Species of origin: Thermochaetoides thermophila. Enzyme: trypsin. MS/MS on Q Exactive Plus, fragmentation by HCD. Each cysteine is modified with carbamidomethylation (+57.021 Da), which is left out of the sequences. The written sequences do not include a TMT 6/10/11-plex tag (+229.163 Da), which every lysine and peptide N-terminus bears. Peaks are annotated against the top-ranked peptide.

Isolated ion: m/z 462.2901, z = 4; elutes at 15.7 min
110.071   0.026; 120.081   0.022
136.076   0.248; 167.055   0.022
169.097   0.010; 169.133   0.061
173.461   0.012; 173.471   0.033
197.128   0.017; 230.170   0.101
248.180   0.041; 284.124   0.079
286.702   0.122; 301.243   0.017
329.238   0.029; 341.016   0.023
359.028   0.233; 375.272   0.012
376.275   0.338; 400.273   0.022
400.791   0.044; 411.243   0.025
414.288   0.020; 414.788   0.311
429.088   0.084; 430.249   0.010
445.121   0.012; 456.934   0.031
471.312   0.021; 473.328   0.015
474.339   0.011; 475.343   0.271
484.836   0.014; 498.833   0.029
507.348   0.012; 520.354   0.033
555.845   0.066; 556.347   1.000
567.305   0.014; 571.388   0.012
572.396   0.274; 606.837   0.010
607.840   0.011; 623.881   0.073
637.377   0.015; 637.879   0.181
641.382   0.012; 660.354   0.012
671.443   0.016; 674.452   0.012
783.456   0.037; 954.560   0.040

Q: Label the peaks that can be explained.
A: b7²⁺ at 556.347; y1 at 376.275; b4²⁺ at 414.788; y3 at 572.396; y2 at 475.343; imm. Y at 136.076; b8²⁺ at 637.879; y3²⁺ at 286.702; whole tag at 230.170; internal-PAD at 284.124; internal-PV-CO at 169.133; b6²⁺ at 498.833; b1 at 329.238; b2 at 400.273; b3 at 471.312; a1 at 301.243; internal-PV at 197.128; internal-KPAD at 641.382; internal-PA at 169.097

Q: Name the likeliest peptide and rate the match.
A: VAAKPADYPVK (firm)